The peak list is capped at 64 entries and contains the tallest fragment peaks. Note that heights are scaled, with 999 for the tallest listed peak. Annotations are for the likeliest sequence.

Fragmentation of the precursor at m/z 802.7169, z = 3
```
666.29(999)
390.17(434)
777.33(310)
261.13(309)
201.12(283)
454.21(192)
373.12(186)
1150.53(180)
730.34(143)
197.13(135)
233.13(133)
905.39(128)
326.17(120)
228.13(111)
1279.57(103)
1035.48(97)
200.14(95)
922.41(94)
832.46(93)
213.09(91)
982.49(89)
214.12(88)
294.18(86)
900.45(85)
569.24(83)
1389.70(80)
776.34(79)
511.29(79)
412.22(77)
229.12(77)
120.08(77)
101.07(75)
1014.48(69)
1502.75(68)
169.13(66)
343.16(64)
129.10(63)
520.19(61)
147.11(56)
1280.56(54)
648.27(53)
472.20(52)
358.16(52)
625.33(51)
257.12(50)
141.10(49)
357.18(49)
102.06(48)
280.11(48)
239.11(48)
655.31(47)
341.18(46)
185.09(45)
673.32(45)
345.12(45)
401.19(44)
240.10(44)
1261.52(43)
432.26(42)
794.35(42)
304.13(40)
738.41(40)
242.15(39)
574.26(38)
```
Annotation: immonium Q (101.07) | immonium E (102.06) | immonium F (120.08) | y1-H2O+ (129.10) | y1+ (147.11) | internal-PS (185.09) | b2-CH4SO+ (197.13) | internal-NL-CO (200.14) | internal-PD (213.09) | internal-VN (214.12) | internal-NL (228.13) | a2+ (233.13) | internal-IQ (242.15) | internal-QQ (257.12) | b2+ (261.13) | y2+ (294.18) | b3-CH4SO+ (326.17) | internal-PSVG (341.18) | internal-NLE (357.18) | internal-LED (358.16) | internal-PDC(+57.02) (373.12) | b3+ (390.17) | internal-PSVGA (412.22) | y3+ (454.21) | internal-NLED (472.20) | internal-PSVGAV (511.29) | internal-PDC(+57.02)F (520.19) | y4+ (569.24) | b5+ (574.26) | y5-H2O+ (648.27) | b6-H2O+ (655.31) | y5+ (666.29) | b6+ (673.32) | b7+ (730.34) | y6-H2O+ (776.34) | y6-NH3+ (777.33) | y6+ (794.35) | b9+ (900.45) | y7-NH3+ (905.39) | y7+ (922.41) | b10+ (1014.48) | y8+ (1035.48) | y9+ (1150.53) | y10+ (1279.57)
Plausible peptides:
1. M(+15.99)LEPSVGAVNLEDIQQPDC(+57.02)FK (99%)
PTMs: oxidation on M1 and carbamidomethylation on C19
Elemental formula: C103H164N26O36S2
Monoisotopic mass: 2405.1243 Da
Precursor mass error: +1.9 ppm
Explained intensity: 80%
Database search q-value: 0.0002
Order taken from the database: M1-L2, P4-S5, A8-V9
Probably mixed in: DINFM(+15.99)GVIITNENVTLADKER (3+), giving b2+ (229.12) | b3+ (343.16) | y3+ (432.26) | y7+ (832.46) | y12+ (1389.70)

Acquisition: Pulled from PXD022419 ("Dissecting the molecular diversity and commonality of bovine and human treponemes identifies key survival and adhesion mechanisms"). Experimental condition: organism: Treponema pedis; material: cell pellet. Proteolysis: trypsin. Spectrometer: Q Exactive.